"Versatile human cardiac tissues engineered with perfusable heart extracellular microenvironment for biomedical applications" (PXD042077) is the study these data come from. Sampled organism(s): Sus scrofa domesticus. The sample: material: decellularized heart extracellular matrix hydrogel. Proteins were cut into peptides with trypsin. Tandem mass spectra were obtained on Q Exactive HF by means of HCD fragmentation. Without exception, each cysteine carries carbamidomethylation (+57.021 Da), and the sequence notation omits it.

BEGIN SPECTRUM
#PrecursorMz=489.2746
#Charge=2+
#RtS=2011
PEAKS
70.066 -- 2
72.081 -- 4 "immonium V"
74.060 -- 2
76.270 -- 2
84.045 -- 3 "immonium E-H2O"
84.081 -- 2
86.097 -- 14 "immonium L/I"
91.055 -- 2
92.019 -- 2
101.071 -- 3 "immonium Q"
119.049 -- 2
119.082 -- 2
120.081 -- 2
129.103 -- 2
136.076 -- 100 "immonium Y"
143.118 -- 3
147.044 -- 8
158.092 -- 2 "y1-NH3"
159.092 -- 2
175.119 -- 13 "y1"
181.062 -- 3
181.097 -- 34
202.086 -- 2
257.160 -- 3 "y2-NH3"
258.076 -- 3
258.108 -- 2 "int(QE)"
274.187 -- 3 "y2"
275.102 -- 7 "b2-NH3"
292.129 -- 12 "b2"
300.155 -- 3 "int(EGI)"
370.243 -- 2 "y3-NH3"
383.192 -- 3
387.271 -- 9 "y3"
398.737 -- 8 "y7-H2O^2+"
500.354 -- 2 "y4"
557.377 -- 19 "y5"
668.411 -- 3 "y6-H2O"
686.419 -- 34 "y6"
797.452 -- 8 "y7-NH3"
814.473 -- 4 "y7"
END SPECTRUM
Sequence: YQEGILVR
Assignment confidence: 0.99
Modifications: none; Precursor error: +0.5 ppm; Bonds covered: 7 of 7; Order not fixed by the main ion series: none